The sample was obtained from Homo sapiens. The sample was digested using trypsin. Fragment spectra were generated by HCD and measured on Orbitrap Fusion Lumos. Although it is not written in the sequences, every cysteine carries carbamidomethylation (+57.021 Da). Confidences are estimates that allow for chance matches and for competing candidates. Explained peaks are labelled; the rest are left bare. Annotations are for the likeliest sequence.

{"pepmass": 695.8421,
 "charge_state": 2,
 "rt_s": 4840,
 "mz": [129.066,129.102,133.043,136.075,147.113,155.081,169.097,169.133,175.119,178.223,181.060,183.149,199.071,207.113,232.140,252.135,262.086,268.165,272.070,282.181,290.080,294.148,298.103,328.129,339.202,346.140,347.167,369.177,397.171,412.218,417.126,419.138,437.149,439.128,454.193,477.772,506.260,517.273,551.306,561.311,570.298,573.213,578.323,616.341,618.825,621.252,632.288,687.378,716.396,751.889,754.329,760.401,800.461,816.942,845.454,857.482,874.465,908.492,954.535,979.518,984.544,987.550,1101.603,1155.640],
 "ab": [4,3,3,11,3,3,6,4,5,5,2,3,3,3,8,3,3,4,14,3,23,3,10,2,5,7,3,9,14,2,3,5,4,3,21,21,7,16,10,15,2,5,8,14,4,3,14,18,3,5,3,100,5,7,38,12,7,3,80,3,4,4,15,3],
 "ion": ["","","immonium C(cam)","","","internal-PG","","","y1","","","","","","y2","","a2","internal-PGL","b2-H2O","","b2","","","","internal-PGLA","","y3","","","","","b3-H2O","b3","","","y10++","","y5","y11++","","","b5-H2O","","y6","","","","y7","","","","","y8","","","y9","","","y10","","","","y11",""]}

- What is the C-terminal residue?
  Arginine, symbol R.

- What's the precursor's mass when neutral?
  Result 1389.670 Da; calc: (m/z − 1.00728) × 2.

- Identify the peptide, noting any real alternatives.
  ECFPGLAVGLDGR
Reliability: 99%

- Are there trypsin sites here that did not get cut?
  Zero missed sites.